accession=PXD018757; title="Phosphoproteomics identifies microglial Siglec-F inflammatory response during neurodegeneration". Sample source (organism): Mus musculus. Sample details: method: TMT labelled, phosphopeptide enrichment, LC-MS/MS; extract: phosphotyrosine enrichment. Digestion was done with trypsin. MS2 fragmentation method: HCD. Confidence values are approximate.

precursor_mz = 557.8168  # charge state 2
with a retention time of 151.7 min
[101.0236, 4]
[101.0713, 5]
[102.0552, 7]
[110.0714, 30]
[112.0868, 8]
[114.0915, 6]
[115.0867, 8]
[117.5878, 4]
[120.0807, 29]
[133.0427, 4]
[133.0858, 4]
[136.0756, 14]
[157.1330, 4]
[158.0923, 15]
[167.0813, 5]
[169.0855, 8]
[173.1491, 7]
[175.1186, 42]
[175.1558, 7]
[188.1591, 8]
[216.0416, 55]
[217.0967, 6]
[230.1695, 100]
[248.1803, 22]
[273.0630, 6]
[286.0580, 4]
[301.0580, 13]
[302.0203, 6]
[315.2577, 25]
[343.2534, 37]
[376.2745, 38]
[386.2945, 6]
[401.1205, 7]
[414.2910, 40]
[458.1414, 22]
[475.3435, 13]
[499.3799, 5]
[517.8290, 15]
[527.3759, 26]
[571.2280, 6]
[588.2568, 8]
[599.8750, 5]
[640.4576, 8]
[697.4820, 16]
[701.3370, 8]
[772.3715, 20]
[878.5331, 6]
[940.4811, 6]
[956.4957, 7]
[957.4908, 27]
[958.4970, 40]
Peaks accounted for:
- immonium R-NH3, 112.0868
- immonium Y, 136.0756
- y1-NH3, 158.0923
- y1, 175.1186
- immonium Y(ph), 216.0416
- whole tag, 230.1695
- a1, 315.2577
- b1, 343.2534
- a2, 386.2945
- y2-NH3, 401.1205
- b2, 414.2910
- y3-NH3, 458.1414
- a3, 499.3799
- b3, 527.3759
- y4-NH3, 571.2280
- y4, 588.2568
- b4, 640.4576
- b5, 697.4820
- y5, 701.3370
- y6, 772.3715
Likeliest peptide: (+229.16)-LAILGY(+79.97)R - toss-up, 50%; alternatively (+229.16)-IAILGY(+79.97)R - toss-up, 50%
The sequence fits with Ile and with Leu.
Measured neutral mass: 1113.619 Da